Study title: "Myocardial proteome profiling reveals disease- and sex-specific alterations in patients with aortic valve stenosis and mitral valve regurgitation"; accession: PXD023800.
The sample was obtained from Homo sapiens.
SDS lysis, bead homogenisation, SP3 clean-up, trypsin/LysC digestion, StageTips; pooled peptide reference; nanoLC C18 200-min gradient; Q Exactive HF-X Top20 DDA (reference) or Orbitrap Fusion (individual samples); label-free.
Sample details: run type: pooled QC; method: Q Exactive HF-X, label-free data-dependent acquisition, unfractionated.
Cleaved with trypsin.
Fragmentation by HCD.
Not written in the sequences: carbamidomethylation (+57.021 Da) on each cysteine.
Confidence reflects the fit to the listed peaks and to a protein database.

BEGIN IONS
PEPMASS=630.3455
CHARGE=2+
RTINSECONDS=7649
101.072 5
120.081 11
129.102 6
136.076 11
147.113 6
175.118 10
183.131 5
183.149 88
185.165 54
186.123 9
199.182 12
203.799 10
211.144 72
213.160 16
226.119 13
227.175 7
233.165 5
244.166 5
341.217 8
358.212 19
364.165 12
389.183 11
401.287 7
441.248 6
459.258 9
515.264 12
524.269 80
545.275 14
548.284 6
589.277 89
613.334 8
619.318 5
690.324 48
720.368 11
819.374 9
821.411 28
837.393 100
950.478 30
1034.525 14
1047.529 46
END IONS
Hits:
  VIPLFTPQCGK (near certain)
PTMs: only the fixed ones
Elemental formula: C58H94N14O15S
Calculated mass: 1258.6744 Da
Precursor error: +1.6 ppm
Share of listed intensity explained: 79%
Backbone bonds with an ion: 7 of 10
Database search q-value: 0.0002
Order taken from the database: V1-I2, P7-Q8, C9-G10
Assigned peaks:
147.113 → y1
364.165 → y3
589.277 → y5
690.324 → y6
837.393 → y7
950.478 → y8
1047.529 → y9
524.269 → y9 2+
213.160 → b2
129.102 → y1-H2O
186.123 → y2-H2O
515.264 → y9-H2O 2+
185.165 → a2
183.149 → IP-CO internal
211.144 → IP internal
226.119 → PQ internal
358.212 → PLF internal
459.258 → PLFT internal
101.072 → imm Q
120.081 → imm F